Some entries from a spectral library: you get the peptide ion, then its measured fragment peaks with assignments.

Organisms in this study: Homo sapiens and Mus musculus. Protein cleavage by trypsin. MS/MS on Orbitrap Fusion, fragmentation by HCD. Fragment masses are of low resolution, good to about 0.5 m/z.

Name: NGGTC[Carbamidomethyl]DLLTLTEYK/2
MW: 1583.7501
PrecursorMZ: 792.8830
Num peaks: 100
119.21 11
120.25 7
127.14 7
129.17 19
130.23 17
131.22 8
133.20 18
136.21 22 immonium Y
144.24 14 a2
147.16 30 y1
155.14 10 b2-NH3
170.19 11
172.19 49 b2
185.12 10
187.27 24
197.24 11
198.25 11
199.20 7
201.18 7 a3
212.25 19 b3-NH3
213.21 10
215.24 23
229.23 35 b3
230.28 9
231.22 14
267.22 7
276.23 21
277.34 7
285.22 12
286.22 10
292.22 9
295.23 8
298.36 14
302.28 9 a4
310.39 85 y2
311.32 8
312.24 11 b4-H2O
313.24 19 b4-NH3
326.29 9
330.34 21 b4
358.32 8
377.12 7
389.35 28
421.40 16 y3-H2O
425.45 8
427.32 11
439.34 30 y3
473.35 10 b5-NH3
479.27 8
480.08 7
490.37 7 b5
495.33 12
501.28 12
523.49 7 y4-NH3
540.49 69 y4
541.46 11 y4 13C
552.24 10
570.42 9
571.41 10
586.37 9
605.37 7 b6
628.71 12 y10^2
653.59 38 y5
654.56 14 y5 13C
678.96 10
683.42 8
698.51 10
700.52 7 b7-H2O
701.48 16 b7-NH3
718.67 9 b7
719.64 7
736.59 11
741.03 9
754.66 100 y6
755.64 29 y6 13C
756.55 9
774.62 7
775.58 13
776.06 7
782.10 8
784.13 81 prec-H2O^2
784.61 56
784.99 11
785.30 8
796.65 8
814.59 13 b8-NH3
831.65 9 b8
867.70 80 y7
868.57 13 y7 13C
868.91 10
980.81 42 y8
981.82 9 y8 13C
1010.79 7
1015.78 10
1028.94 7
1095.94 43 y9
1255.99 44 y10
1256.99 23 y10 13C
1357.07 14 y11
1414.08 8 y12
Estimated confidence: 99%